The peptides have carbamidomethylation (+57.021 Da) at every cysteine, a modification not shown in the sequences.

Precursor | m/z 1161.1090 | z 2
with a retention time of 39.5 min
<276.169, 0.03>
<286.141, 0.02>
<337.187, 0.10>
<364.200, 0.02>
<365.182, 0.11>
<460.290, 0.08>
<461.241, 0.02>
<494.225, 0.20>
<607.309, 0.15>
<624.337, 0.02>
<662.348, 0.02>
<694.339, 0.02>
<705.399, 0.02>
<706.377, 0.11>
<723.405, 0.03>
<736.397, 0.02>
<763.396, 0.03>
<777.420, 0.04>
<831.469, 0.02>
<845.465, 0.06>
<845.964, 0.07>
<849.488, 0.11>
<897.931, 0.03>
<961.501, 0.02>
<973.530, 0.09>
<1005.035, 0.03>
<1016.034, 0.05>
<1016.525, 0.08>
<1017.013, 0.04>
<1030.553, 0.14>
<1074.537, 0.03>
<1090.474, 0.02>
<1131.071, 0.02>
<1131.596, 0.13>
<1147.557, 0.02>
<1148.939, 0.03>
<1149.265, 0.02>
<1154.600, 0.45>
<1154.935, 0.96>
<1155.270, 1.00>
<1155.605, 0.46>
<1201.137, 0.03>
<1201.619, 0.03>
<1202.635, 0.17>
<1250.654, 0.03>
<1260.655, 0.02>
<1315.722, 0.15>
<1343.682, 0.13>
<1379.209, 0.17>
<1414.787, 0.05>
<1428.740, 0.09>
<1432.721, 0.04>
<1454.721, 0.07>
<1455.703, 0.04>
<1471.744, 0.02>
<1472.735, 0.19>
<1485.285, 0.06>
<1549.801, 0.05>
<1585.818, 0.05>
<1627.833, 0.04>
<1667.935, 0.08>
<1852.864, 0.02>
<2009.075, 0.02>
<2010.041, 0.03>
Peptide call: AIFEFKLPDLGEGVMEGELVK
Confidence: 90%
Modifications: none
Formula: C107H169N23O32S
Mass error: +0.4 ppm
Cleavages seen: 6 of 20
Protein match: Dihydrolipoamide acetyltransferase component of pyruvate dehydrogenase complex (MXAN_4217, Q1D4N1)
Assigned peaks: 961.501: y9, 1147.557: y11, 1260.655: y12, 1472.735: y14, 1585.818: y15, 461.241: b4, 736.397: b6, 849.488: b7, 1454.721: y14-H2O, 1455.703: y14-NH3, 831.469: b7-H2O, 1343.682: b12-NH3

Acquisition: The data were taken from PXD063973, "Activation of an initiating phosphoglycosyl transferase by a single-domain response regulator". The sample comes from Myxococcus xanthus DK 1622. Recorded for this sample: strain: DK1622 background; material: cells. Protease used: trypsin. For these measurements the instrument was Orbitrap Exploris 480 and fragmentation was done by HCD.